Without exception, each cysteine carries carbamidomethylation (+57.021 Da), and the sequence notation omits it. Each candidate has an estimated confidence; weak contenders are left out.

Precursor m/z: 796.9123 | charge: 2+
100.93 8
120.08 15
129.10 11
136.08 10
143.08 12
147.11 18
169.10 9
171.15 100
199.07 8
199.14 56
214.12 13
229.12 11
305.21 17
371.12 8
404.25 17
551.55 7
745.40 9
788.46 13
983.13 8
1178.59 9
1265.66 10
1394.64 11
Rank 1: VVESGDAFEAALASVK
Posterior probability: 90%
Could also be: none close
Modified residues: none; Chemical formula: C70H113N17O25; Calculated mass: 1591.8094 Da; Precursor mass error: +0.4 ppm; Matched intensity: 69%; Bonds covered: 5 of 15; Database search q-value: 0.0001; Source protein: Acetyl/propionyl/methylcrotonyl-CoA carboxylase subunit alpha (accC1, Q0KF85); Residues: 170-185
Explained peaks: imm. F = 120.08; y1-H2O = 129.10; int(AA) = 143.08; y1 = 147.11; a2 = 171.15; b2 = 199.14; int(VE) = 229.12; y4 = 404.25; y8 = 788.46; y12 = 1178.59

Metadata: The sample was prepared from Cupriavidus necator H16. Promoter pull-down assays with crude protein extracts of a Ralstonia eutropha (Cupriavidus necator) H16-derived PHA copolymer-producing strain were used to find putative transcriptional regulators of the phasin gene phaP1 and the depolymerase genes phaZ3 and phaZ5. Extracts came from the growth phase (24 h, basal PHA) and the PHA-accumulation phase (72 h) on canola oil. Sample conditions: strain: Re2058/pCB113 (derived from H16); material: promoter pull-down eluate from crude protein extract; medium: mineral salts medium with canola oil and urea; treatment: promoter DNA pull-down. The protease here was trypsin. Spectra were acquired on Q Exactive HF. The peak lists were processed by MaxQuant, which moves fragments of known charge to their 1+ m/z.